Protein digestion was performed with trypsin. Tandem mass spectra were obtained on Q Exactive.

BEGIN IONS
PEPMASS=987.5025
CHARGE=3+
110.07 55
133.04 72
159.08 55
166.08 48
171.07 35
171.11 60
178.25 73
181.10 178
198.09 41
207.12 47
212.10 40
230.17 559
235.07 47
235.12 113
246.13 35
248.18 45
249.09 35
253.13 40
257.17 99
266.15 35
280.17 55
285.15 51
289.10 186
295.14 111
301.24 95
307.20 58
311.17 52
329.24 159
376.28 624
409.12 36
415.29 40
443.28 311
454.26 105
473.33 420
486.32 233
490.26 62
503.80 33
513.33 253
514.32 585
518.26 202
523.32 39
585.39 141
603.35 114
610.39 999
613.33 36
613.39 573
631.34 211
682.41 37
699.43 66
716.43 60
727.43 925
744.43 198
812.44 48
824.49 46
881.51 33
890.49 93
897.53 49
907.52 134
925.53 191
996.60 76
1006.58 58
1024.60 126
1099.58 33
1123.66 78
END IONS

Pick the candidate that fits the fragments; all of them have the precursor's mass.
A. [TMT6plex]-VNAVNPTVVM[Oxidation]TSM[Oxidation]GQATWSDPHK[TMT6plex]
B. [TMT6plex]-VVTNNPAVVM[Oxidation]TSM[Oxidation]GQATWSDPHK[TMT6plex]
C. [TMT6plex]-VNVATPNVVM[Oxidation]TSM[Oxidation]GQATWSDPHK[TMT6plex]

A - [TMT6plex]-VNAVNPTVVM[Oxidation]TSM[Oxidation]GQATWSDPHK[TMT6plex]. Counting the matched b and y ions gives 15 for A, 10 for B and 12 for C.

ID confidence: almost certain
Fragment ions:
- 610.39: y3
- 727.43: b5
- 376.28: y1
- 514.32: b3
- 613.39: b4
- 230.17: intact tag
- 443.28: b2
- 513.33: y2
- 486.32: a3
- 925.53: b7
- 329.24: b1
- 585.39: a4
- 907.52: b7-H2O
- 1024.60: b8
- 235.12: internal PH
- 257.17: y2++
- 301.24: a1
- 1123.66: b9
- 996.60: a8
- 699.43: a5
- 1006.58: b8-H2O
- 311.17: internal VNP
- 285.15: internal NAV
- 897.53: a7
- 812.44: y5
- 207.12: internal PH-CO
- 235.07: internal SM[Oxidation]
- 824.49: b6
- 212.10: internal NP
- 415.29: a2
- 249.09: internal M[Oxidation]T
- 1099.58: y7